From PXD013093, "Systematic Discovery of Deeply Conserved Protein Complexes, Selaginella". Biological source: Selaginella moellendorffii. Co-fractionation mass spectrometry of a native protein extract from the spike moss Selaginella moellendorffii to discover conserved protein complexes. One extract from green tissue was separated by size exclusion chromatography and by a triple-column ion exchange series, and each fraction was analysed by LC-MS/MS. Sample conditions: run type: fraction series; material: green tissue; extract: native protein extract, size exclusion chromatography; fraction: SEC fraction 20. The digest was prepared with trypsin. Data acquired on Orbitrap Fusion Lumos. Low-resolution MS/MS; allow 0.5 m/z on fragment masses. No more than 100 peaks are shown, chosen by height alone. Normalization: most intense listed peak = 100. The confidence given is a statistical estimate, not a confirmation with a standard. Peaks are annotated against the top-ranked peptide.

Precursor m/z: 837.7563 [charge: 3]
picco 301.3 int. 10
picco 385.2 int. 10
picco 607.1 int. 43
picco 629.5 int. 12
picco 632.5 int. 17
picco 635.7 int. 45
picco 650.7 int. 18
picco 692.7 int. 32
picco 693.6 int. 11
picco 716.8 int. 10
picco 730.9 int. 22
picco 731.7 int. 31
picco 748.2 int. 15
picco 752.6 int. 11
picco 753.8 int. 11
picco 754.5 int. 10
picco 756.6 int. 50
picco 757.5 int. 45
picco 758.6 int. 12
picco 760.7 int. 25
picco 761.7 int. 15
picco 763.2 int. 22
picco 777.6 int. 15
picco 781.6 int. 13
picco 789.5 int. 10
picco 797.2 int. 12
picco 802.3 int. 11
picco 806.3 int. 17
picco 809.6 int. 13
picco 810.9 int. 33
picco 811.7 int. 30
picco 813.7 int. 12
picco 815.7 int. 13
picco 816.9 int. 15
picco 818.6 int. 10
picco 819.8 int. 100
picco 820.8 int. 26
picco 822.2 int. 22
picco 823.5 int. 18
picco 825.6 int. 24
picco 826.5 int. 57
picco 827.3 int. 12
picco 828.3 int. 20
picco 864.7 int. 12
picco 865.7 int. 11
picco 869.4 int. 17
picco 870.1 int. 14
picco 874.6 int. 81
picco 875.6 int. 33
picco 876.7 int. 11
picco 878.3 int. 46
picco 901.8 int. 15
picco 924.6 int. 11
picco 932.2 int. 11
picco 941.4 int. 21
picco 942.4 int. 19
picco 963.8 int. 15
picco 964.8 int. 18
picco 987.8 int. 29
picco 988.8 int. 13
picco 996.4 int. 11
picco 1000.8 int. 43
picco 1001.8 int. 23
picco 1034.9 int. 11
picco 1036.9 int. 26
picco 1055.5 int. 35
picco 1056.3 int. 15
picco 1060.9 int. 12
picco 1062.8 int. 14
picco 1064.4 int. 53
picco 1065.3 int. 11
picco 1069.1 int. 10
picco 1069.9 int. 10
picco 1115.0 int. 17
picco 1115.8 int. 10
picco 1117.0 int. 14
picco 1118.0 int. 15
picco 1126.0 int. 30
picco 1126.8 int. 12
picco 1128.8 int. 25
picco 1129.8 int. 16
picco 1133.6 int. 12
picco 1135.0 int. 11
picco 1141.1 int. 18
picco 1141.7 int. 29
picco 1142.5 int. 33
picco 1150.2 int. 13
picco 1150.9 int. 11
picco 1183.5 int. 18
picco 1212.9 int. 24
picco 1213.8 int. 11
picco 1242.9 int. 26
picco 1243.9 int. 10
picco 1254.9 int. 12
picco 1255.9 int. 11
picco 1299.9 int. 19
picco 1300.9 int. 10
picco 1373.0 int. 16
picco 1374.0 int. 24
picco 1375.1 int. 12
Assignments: 819.8 (b16(2+)); 874.6 (y7); 1064.4 (y19(2+)); 756.6 (y13(2+)); 878.3 (y16(2+)); 635.7 (y11(2+)); 1000.8 (b10); 607.1 (y10(2+)); 810.9 (b16-H2O(2+)); 875.6 (y7 isotope); 692.7 (y12(2+)); 1126.0 (b21(2+)); 987.8 (y8); 1242.9 (b12); 1128.8 (b11); 760.7 (y6); 1212.9 (y10); 1001.8 (b10 isotope); 763.2 (b15(2+)); 1299.9 (b13); 650.7 (b13(2+)); 1183.5 (b22(2+)); 632.5 (y5); 806.3 (y14(2+)); 1129.8 (b11 isotope); 901.8 (b9); 761.7 (y6 isotope); 1150.2 (y21(2+)); 988.8 (y8 isotope); 629.5 (b6); 1213.8 (y10 isotope); 1243.9 (b12 isotope); 1300.9 (b13 isotope)
Candidates, best first:
- VIGDPFQSGVQNGPQINQEQLDK | firm, 99%
Mods: none
Formula: C108H171N31O38
Calculated mass: 2510.2401 Da
Precursor error: +2.8 ppm
Intensity explained: 47%
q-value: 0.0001